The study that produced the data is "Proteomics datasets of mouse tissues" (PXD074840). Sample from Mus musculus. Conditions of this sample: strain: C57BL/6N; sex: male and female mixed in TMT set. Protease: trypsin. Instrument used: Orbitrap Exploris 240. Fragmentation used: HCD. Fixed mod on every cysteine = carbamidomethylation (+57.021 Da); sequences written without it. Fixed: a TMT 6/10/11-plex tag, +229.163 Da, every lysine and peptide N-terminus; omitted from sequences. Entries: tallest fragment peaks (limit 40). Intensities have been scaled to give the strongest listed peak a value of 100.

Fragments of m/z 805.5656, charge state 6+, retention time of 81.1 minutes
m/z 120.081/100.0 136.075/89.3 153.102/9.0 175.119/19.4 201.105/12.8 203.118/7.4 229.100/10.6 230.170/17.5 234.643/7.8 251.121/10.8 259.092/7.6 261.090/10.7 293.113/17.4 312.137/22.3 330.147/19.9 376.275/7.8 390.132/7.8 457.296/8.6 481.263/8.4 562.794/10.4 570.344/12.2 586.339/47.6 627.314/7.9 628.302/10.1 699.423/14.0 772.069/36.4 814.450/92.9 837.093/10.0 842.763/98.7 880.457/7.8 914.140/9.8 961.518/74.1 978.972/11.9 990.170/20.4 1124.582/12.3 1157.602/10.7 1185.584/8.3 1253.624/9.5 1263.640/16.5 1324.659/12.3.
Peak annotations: 175.119 = y1 | 234.643 = y3²⁺ | 978.972 = y16²⁺ | 1157.602 = y17²⁺ | 772.069 = y17³⁺ | 1263.640 = y19²⁺ | 842.763 = y19³⁺ | 880.457 = y20³⁺ | 914.140 = y21³⁺ | 990.170 = y23³⁺ | 457.296 = b2 | 586.339 = b3 | 699.423 = b4 | 814.450 = b5 | 961.518 = b6 | 1124.582 = b7 | 1253.624 = b8 | 1324.659 = b9 | 201.105 = int PM-CO | 229.100 = int PM | 259.092 = int EE | 261.090 = int ME | 293.113 = int YE | 312.137 = int PMT-H2O | 330.147 = int PMT | 390.132 = int MEE | 570.344 = int PDK | 120.081 = F immonium | 136.075 = Y immonium | 230.170 = whole tag
Suggested sequence: LNEIDFYEAFMEEPMTIPDKPNSEEEIVSFVEEHRR (confidence 90%)
Molecular formula: C209[13C]8H329N49[15N]2O69S2 | Monoisotopic mass: 4827.3454 Da | Precursor error: +0.9 ppm | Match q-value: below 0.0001 | Protein's organism: Mus musculus